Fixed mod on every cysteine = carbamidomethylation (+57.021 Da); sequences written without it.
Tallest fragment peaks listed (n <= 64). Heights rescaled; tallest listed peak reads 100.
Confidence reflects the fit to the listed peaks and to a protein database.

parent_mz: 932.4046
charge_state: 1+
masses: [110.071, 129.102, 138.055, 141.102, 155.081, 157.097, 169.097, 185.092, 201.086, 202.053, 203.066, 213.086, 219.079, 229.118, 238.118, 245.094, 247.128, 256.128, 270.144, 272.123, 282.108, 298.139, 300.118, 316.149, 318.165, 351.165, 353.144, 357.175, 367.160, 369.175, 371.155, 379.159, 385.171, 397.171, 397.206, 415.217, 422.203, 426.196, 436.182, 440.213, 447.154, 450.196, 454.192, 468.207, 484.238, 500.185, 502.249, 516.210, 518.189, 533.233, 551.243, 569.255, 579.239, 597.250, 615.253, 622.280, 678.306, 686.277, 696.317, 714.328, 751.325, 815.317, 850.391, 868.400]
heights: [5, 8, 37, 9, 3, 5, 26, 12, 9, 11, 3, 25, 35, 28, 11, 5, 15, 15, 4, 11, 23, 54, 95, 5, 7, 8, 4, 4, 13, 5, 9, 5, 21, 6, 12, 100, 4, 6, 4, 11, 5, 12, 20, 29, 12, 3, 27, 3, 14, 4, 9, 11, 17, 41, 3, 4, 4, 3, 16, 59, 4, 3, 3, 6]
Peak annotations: 247.128 y2+, 318.165 y3+, 415.217 y4+, 502.249 y5+, 714.328 y7+, 219.079 b2+, 518.189 b5+, 686.277 b7+, 815.317 b8+, 229.118 y2-H2O+, 397.206 y4-H2O+, 484.238 y5-H2O+, 696.317 y7-H2O+, 155.081 b2-CH4SO+, 367.160 b4-CH4SO+, 454.192 b5-CH4SO+, 551.243 b6-CH4SO+, 622.280 b7-CH4SO+, 751.325 b8-CH4SO+, 868.400 parent-CH4SO+, 238.118 internal-SPA-H2O, 256.128 internal-SPA, 282.108 internal-PDS-H2O, 298.139 internal-PAE, 300.118 internal-PDS, 371.155 internal-DSPA, 385.171 internal-SPAE, 397.171 internal-PDSP, 447.154 internal-M[Oxidation]PDS, 468.207 internal-PDSPA, 597.250 internal-PDSPAE
Peptide: AM[Oxidation]PDSPAEV (99%)
Precursor mass error: +1.7 ppm
Intensity explained: 71%
Backbone bonds with an ion: 6 of 8
Protein match: Protein CBFA2T3 (CBFA2T3, O75081)
Residues: 61-69
Measured neutral mass: 931.397 Da
Residues whose order the peaks leave open: A1-M2, P3-D4

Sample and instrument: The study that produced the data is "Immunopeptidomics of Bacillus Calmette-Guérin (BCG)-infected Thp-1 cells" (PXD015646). No protease step here; the peptides were measured undigested. For these measurements the instrument was Orbitrap Fusion Lumos.